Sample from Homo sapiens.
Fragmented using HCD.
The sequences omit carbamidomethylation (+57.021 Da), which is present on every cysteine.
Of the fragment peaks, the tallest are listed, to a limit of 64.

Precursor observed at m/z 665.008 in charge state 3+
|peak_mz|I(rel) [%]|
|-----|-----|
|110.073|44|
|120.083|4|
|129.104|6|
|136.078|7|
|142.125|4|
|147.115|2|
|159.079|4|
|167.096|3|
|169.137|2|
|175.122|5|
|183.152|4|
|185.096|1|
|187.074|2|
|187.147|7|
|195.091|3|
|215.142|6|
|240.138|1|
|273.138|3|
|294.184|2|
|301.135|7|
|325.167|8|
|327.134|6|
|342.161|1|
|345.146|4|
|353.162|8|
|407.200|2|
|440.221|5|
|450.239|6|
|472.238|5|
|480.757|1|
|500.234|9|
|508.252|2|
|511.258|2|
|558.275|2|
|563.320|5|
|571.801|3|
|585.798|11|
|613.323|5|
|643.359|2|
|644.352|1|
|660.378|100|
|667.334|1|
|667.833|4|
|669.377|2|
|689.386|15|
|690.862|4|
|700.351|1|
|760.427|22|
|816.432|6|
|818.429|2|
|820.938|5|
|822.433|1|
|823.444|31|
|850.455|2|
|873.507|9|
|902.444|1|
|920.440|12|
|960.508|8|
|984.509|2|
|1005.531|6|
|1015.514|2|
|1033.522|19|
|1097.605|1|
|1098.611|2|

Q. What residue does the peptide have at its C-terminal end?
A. Arginine (R)

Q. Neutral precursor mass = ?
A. Neutral mass = 3 × (m/z − 1.00728) = 1992.002 Da.

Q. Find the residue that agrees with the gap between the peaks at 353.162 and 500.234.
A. Here the gap is 147.072, a match for phenylalanine (F) with its residue mass of 147.068.

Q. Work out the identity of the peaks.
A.
mz,ion
175.122,y1
450.239,y4
563.320,y5
660.378,y6
823.444,y7
960.508,y8
480.757,y8^2+
690.862,y12^2+
820.938,y14^2+
159.079,b2
353.162,b4
500.234,b5
613.323,b6
700.351,b7
920.440,b9
1033.522,b10
585.798,b11^2+
667.334,b12^2+
472.238,y8-NH3^2+
1015.514,b10-H2O
325.167,a4
1005.531,a10
167.096,internal GH-CO
187.147,internal IT-CO
195.091,internal GH
215.142,internal IT
273.138,internal HY-CO
301.135,internal HY
342.161,internal GHF
110.073,immonium H
120.083,immonium F
136.078,immonium Y

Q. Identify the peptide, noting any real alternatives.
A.
1. ASGHFLSYGLHYPITSSR (prob. 0.99)